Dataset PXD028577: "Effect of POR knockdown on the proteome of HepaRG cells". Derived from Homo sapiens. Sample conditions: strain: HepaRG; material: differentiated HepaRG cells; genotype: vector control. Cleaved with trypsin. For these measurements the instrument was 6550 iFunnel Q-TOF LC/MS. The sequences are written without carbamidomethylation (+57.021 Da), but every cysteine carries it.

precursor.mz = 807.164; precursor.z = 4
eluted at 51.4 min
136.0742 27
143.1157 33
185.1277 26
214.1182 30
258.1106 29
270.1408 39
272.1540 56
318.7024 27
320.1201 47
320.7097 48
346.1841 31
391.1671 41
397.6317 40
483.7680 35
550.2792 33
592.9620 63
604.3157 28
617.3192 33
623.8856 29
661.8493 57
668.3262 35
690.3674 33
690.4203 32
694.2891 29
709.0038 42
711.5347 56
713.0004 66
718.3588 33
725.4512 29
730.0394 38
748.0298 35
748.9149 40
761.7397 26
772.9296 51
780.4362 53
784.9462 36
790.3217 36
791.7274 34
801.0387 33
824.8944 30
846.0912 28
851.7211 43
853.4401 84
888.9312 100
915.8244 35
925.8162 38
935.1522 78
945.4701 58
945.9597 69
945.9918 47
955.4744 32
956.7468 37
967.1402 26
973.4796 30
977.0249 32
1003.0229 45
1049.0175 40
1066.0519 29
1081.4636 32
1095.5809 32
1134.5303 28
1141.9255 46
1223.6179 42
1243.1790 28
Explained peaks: 690.3674 [y6], 853.4401 [y7 +Y], 483.7680 [y8^2+ +I], 1095.5809 [y9 +E], 1223.6179 [y10 +Q], 824.8944 [b14^2+], 550.2792 [b14^3+], 888.9312 [b15^2+ +Q], 592.9620 [b15^3+], 945.4701 [b16^2+ +I], 1066.0519 [b18^2+ +IQ], 791.7274 [b20^3+ +EI], 846.0912 [b21^3+ +Y], 955.4744 [b24^3+ +SQI], 780.4362 [y13-H2O^2+], 945.9918 [y16-H2O^2+], 1003.0229 [y17-H2O^2+], 136.0742 [Imm-Y]
ID: ESWHGKPLPK[Carbamyl]NMAEQIIQEIYSQIQSK
Confidence in the match: 20%
Not ruled out: ESWHGK[Carbamyl]PLPKNMAEQIIQEIYSQIQSK 5%
Precursor neutral mass: 3224.627 Da